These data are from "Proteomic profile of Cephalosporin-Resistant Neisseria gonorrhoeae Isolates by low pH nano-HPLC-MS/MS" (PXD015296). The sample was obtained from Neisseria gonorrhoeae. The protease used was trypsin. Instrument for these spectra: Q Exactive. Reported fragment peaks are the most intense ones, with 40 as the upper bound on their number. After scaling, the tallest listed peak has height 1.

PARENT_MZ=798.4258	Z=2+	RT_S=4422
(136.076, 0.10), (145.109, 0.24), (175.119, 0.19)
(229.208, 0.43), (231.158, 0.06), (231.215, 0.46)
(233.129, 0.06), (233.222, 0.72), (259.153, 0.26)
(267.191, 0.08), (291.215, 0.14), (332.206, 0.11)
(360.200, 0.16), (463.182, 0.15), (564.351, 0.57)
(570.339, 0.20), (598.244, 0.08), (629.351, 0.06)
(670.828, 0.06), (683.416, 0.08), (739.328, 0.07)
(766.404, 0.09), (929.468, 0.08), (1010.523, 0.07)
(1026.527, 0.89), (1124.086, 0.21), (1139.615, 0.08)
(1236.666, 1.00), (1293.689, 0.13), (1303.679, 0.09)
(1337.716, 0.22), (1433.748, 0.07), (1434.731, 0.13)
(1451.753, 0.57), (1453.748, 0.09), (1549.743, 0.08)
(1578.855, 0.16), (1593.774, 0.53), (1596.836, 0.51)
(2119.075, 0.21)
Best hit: [+144.1021]-NTPLPYSDYLIR
Confidence: probable
PTMs: an iTRAQ 4-plex tag on the N-terminus
Formula: C71[13C]3H114N17[15N]O21
Theoretical neutral mass: 1594.8477 Da
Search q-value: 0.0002
Order not fixed by the main ion series: S7-D8, Y9-I11
What each peak is: y1 175.119 | y4 564.351 | y6 766.404 | y7 929.468 | y8 1026.527 | y9 1139.615 | y10 1236.666 | y11 1337.716 | b1 259.153 | b2 360.200 | b4 570.339 | a1 231.158 | a2 332.206 | internal-PYSD 463.182 | internal-PYSDYL 739.328 | immonium Y 136.076 | whole tag 145.109